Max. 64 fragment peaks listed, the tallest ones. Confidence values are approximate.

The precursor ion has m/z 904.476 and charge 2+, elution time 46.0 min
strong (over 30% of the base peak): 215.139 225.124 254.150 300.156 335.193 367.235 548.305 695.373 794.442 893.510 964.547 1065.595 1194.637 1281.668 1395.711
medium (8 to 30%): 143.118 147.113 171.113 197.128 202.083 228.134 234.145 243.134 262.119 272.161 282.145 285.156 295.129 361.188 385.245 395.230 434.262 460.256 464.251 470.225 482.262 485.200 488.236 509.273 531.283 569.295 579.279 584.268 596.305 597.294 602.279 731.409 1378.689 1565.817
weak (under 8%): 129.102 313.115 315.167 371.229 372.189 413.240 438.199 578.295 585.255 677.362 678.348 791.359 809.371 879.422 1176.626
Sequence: ELGLNSETAVVFNVTSK
Confidence: confident
Chemical formula: C79H130N20O28 | Explained intensity: 83% | Cleavages seen: 15 of 16 | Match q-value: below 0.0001 | From protein: Phosphoenolpyruvate carboxykinase (ATP) (pckA, A0A2D3L7E1) | Location: 178-194 | Organism: Prevotella intermedia | Residues the ladder does not order: E1-L2
Annotated peaks:
y1-H2O	129.10
internal-LG-CO	143.12
y1	147.11
internal-LG	171.11
internal-NS	202.08
a2	215.14
b2-H2O	225.12
internal-LN	228.13
y2	234.15
b2	243.13
internal-FN	262.12
a3	272.16
b3-H2O	282.15
internal-GLN	285.16
b3	300.16
internal-LNS	315.17
y3	335.19
internal-VFN	361.19
internal-TAVV	371.23
internal-GLNS	372.19
a4	385.25
b4-H2O	395.23
b4	413.24
y4	434.26
internal-VVFN	460.26
b5-H2O	509.27
y5-NH3	531.28
y5	548.31
b6-H2O	596.31
b6-NH3	597.29
y6-H2O	677.36
y6-NH3	678.35
y6	695.37
y7	794.44
y8	893.51
y9	964.55
y10	1065.60
y11-H2O	1176.63
y11	1194.64
y12	1281.67
y13-NH3	1378.69
y13	1395.71
y15	1565.82

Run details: Sample from Prevotella intermedia ATCC 25611 = DSM 20706. Sample details: strain: ATCC 25611. Proteins were cut into peptides with trypsin. Measured on Orbitrap Fusion Lumos.